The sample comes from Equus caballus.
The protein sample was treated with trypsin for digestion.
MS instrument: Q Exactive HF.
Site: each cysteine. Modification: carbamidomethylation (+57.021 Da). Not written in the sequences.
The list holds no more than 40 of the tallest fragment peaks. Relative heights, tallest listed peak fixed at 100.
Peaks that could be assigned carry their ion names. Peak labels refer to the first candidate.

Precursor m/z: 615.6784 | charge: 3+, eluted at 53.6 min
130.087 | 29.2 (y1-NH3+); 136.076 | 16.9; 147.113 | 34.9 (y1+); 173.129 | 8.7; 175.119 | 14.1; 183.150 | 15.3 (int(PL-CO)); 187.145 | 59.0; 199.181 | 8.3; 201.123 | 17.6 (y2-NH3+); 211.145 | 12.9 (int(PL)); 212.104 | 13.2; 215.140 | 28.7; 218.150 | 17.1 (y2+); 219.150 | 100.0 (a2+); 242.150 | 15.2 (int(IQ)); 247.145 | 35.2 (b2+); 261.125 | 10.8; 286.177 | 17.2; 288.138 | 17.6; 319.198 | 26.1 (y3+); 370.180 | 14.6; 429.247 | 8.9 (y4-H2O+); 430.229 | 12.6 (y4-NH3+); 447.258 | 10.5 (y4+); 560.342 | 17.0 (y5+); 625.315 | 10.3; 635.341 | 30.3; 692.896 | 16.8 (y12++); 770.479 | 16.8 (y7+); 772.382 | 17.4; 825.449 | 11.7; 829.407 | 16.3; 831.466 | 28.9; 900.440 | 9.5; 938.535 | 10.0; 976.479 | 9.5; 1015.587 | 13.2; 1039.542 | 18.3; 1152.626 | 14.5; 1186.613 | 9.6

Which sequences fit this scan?
1. VFVDIRDTEPLIQTAK	0.99

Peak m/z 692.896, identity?
m/z 692.896 = y12++; the last 12 residues (IRDTEPLIQTAK), charge 2+.

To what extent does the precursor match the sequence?
We calculate m/z 615.6754, so the error is +4.9 ppm.

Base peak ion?
The ion a2+ gives the peak at m/z 219.150; it corresponds to the first 2 residues (VF), charge 1+, minus CO.